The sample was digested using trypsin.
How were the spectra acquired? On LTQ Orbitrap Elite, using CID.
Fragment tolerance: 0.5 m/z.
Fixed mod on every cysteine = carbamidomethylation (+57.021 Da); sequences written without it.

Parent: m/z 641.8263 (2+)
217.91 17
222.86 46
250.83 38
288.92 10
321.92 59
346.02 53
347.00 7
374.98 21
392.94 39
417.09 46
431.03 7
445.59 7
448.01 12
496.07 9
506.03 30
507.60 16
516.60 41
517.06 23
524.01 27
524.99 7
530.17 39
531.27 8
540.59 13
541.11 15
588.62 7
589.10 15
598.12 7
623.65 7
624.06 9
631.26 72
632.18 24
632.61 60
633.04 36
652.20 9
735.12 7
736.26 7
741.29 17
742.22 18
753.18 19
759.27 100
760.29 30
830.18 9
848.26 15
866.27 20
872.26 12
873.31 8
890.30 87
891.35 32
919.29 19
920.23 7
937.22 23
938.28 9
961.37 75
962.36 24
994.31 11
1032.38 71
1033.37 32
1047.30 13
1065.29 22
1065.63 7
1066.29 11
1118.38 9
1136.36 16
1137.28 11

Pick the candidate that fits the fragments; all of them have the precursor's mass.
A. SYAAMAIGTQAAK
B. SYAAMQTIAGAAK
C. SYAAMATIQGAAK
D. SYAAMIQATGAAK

B fits best.

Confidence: 0.99
Peaks accounted for:
217.91,y2
288.92,y3
346.02,y4
417.09,y5
530.17,y6
631.26,y7
759.27,y8
890.30,y9
445.59,y9(2+)
961.37,y10
1032.38,y11
516.60,y11(2+)
598.12,y12(2+)
250.83,b2
321.92,b3
392.94,b4
524.01,b5
652.20,b6
753.18,b7
866.27,b8
937.22,b9
994.31,b10
1065.29,b11
1136.36,b12
741.29,y8-H2O
742.22,y8-NH3
872.26,y9-H2O
374.98,b4-H2O
506.03,b5-H2O
735.12,b7-H2O
736.26,b7-NH3
848.26,b8-H2O
919.29,b9-H2O
1047.30,b11-H2O
1118.38,b12-H2O
222.86,a2
496.07,a5
624.06,a6
632.61,prec-H2O(2+)
524.99,b5 isotope
531.27,y6 isotope
632.18,y7 isotope
760.29,y8 isotope
891.35,y9 isotope
938.28,b9 isotope
962.36,y10 isotope
1033.37,y11 isotope
1137.28,b12 isotope